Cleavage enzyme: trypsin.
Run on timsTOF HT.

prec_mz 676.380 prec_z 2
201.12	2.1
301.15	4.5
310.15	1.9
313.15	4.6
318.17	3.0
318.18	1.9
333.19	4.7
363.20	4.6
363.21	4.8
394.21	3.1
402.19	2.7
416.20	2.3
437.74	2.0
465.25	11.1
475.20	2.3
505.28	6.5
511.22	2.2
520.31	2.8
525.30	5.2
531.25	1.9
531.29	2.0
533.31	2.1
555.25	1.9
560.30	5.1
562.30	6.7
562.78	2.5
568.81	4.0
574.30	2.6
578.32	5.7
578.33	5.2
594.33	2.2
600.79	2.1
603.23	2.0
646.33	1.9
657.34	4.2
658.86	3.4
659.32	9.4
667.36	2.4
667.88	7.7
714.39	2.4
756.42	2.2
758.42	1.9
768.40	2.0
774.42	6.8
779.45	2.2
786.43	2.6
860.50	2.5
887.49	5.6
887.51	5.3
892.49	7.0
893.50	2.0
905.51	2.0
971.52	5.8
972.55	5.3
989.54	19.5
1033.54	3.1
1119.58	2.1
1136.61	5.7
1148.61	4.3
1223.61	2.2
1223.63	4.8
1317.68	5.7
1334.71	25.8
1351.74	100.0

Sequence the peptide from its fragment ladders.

The neutral mass calculated from the precursor m/z 676.380 and charge 2+ is 1350.745 Da.

y ions in order from the C-terminus, measured from water plus a proton (19.018):
y ion 318.17: +299.15 = a gap (could be L/I + W, in either order)
y ion 465.25: +147.08 = F
y ion 578.33: +113.08 = L/I
y ion 892.49: +314.16 = a gap (could be K + W, in either order)
y ion 989.54: +97.05 = P
y ion 1136.61: +147.07 = F
y ion 1223.63: +87.02 = S
Remainder from the last y ion to MH+: 128.12 = K

Reading from the N-terminal end, the b series starts at a proton (1.007):
b ion 363.20: +362.19 = a gap (residues unknown)
b ion 574.30: +211.10 = a gap (could be N + P, in either order)
b ion 774.42: +200.12 = a gap (could be L/I + S, or T + V, in either order)
b ion 887.49: +113.07 = L/I
b ion 1148.61: +261.12 = a gap (could be F + N, in either order)
From the final b ion to the full peptide (MH+, water subtracted): 185.13 = a gap (could be G + K, in either order)

Joining the ladders at b 574.30 and y 892.49: 114.03 = N
Joining the ladders at b 1148.61 and y 318.17: 114.02 = N

The steps fix KSFPN{200.12}LFN{185.13}, where a mass stands for residues that they leave open. Any L could be I.

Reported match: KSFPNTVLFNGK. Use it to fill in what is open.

Gap 200.12 -> TV (200.116)
Gap 185.13 -> GK (185.116)
The whole peptide comes to 1350.730 Da, against 1350.745 measured.

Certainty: very strong, 99%
What each peak is:
318.17 → y3
465.25 → y4
578.33 → y5
892.49 → y8
989.54 → y9
1136.61 → y10
568.81 → y10 2+
1223.63 → y11
363.20 → b3
574.30 → b5
774.42 → b7
887.49 → b8
1148.61 → b10
301.15 → y3-NH3
437.74 → y8-H2O 2+
971.52 → y9-H2O
1119.58 → y10-NH3
560.30 → y10-NH3 2+
657.34 → b6-H2O
667.36 → parent-H2O 2+
1351.74 → parent
313.15 → PNT internal
525.30 → PNTVL internal